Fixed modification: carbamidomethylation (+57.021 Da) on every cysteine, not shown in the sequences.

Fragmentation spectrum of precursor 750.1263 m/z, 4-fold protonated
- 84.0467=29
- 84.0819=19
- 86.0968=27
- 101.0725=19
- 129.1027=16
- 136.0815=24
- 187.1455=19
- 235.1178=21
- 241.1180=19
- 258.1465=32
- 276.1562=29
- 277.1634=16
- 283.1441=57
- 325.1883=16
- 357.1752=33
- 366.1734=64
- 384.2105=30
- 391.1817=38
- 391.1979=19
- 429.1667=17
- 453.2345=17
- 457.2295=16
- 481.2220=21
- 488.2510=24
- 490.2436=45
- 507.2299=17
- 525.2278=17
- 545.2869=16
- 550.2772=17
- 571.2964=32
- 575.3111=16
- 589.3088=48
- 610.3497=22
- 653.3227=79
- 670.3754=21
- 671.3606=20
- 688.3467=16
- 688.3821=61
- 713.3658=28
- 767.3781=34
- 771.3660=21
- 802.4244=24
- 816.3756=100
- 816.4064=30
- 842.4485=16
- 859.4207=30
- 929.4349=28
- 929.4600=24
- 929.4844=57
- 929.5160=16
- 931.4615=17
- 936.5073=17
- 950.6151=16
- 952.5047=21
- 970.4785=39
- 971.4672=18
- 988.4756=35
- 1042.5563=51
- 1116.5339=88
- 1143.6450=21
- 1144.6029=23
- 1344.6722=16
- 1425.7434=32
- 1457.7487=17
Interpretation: KMDLTVNGEQLDLDPGQTLIYYVDEK
Estimated probability: 99%
Formula: C132H209N31O46S
Theoretical neutral mass: 2996.4689 Da
Error: +2.4 ppm
Share of listed intensity explained: 55%
Bond coverage: 17 of 25
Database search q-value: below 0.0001
Protein match: Epithelial cell adhesion molecule (EPCAM, P16422)
Precursor neutral mass: 2996.476 Da
Order taken from the database: K1-L4, L11-D12, P15-T18, E25-K26
Fragment annotation: y6 at 816.3756 | b10 at 1116.5339 | y5 at 653.3227 | b6 at 688.3821 | y8 at 1042.5563 | b5 at 589.3088 | y4 at 490.2436 | b9-H2O at 970.4785 | y3 at 391.1817 | b9 at 988.4756 | internal-QLD at 357.1752 | y2-H2O at 258.1465 | b5-H2O at 571.2964 | y12 at 1425.7434 | b8 at 859.4207 | y2 at 276.1562 | y12++ at 713.3658 | immonium L/I at 86.0968 | y7 at 929.4600 | b4 at 488.2510 | b7 at 802.4244 | immonium K-NH3 at 84.0819 | immonium Q at 101.0725 | b9-NH3 at 971.4672 | b13 at 1457.7487 | y1-H2O at 129.1027 | internal-LDLD at 457.2295 | b12 at 1344.6722

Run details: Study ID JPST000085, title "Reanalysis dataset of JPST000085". The sample was taken from Homo sapiens. Sample conditions: strain: 585A1 induced pluripotent stem cell line; material: cells. Proteolytic enzyme: trypsin. Run on TripleTOF 5600.